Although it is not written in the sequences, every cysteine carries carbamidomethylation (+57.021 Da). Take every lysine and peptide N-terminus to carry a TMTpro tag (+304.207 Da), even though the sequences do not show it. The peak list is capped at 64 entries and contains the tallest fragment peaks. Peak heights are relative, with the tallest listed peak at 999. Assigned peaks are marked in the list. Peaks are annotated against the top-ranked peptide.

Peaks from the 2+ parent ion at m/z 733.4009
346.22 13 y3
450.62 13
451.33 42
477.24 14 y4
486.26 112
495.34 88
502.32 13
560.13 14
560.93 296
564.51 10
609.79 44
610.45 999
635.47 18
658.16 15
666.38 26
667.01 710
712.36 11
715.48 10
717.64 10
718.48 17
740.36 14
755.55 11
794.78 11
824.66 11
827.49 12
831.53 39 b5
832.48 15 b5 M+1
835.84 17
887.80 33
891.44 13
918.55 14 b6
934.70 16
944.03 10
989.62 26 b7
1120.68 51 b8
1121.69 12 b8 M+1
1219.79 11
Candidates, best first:
- DLNALSAMVLD (probable)
PTMs: only the fixed ones; Molecular formula: C57[13C]7H109N13[15N]2O21S; Theoretical neutral mass: 1464.7819 Da; Precursor error: +3.7 ppm; Share of listed intensity explained: 7%; Cleavages seen: 4 of 10; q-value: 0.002; Protein match: NEDD4-binding protein 1 (N4BP1, O75113)

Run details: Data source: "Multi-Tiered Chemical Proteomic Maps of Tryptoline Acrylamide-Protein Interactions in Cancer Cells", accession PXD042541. Sample organism: Homo sapiens. Experimental condition: strain: Ramos; material: cells. Enzyme used for proteolysis: trypsin. Fragmented by CID. Expect fragment mass errors of up to 0.5 m/z.